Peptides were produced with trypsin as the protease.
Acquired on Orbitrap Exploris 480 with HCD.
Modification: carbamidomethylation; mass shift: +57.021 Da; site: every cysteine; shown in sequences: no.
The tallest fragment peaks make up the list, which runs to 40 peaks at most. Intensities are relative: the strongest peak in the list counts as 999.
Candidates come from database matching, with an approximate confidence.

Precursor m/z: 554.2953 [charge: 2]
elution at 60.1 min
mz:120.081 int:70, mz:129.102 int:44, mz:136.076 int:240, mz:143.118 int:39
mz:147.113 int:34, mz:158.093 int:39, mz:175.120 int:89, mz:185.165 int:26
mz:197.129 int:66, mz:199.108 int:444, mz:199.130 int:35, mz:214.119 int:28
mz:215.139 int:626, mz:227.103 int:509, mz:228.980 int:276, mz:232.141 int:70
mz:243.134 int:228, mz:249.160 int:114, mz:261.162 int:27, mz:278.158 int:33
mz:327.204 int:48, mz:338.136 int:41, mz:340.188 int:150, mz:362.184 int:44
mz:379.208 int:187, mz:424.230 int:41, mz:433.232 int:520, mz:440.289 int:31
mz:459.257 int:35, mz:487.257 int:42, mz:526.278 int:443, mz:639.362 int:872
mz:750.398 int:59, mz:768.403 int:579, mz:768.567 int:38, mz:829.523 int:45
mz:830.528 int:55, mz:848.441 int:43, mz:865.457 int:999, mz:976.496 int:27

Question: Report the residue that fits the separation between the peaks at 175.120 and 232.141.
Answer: The difference is 57.021, which corresponds to glycine (G), residue mass 57.021.

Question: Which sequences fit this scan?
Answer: LEPELFFGR
Conf.: 0.99

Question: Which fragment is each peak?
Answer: 120.08 -> imm F, 158.09 -> y1-NH3, 175.12 -> y1, 199.11 -> internal-EP-CO, 215.14 -> a2, 227.10 -> internal-EP, 232.14 -> y2, 243.13 -> b2, 261.16 -> internal-LF, 340.19 -> b3, 362.18 -> y3-NH3, 379.21 -> y3, 424.23 -> y7-H2O 2+, 433.23 -> y7 2+, 487.26 -> internal-PELF, 526.28 -> y4, 639.36 -> y5, 750.40 -> y6-H2O, 768.40 -> y6, 865.46 -> y7, 976.50 -> y8-H2O

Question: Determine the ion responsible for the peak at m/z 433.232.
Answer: You are looking at y7 2+ at m/z 433.232, which corresponds to the last 7 residues (PELFFGR), charge 2+.

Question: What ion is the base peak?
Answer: m/z 865.457 is assigned as y7, that is, the last 7 residues (PELFFGR), charge 1+.